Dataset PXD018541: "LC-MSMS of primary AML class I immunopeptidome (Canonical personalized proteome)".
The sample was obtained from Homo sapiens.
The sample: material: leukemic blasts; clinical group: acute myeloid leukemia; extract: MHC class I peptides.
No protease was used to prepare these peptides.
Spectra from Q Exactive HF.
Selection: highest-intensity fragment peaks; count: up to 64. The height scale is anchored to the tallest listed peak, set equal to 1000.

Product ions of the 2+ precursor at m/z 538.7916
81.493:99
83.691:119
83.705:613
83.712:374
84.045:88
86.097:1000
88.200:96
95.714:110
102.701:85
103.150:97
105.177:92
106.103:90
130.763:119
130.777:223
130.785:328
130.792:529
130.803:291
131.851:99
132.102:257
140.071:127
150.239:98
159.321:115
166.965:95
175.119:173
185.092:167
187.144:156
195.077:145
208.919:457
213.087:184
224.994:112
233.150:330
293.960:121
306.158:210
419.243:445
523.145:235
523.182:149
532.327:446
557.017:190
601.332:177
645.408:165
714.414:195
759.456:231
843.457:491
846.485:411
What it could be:
1. ETSNLIIMR, probability 0.99
Modifications: none; Calculated mass: 1075.5696 Da; Precursor error: -0.9 ppm; Explained intensity: 32%; Bonds covered: 7 of 8; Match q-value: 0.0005; Protein's organism: Homo sapiens; Neutral mass: 1075.569 Da
Peak identities:
84.045  imm. E-H2O
86.097  imm. L/I
175.119  y1
213.087  b2-H2O
306.158  y2
419.243  y3
532.327  y4
645.408  y5
759.456  y6
846.485  y7